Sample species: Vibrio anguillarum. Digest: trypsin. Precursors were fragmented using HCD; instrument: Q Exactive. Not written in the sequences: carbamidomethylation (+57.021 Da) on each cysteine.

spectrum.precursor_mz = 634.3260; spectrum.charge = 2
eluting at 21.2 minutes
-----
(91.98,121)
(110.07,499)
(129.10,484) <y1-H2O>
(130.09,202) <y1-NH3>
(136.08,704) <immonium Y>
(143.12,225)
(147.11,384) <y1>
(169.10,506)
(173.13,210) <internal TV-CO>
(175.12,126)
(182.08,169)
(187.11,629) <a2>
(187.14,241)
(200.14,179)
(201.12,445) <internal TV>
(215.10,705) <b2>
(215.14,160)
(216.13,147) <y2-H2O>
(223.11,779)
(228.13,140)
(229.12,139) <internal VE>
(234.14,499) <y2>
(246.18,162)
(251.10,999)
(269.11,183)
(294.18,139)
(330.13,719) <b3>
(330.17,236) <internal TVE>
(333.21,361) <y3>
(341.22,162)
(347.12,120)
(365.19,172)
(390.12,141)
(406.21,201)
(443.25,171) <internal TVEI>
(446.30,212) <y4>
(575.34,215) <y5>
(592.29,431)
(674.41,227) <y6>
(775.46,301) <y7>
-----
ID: VDDYTVEIVSK
Estimated confidence: confident, 99%
PTMs: none; Mass error: +2.4 ppm; Bonds covered: 9 of 10; Observed mass: 1266.637 Da; Residues the ladder does not order: V1-D2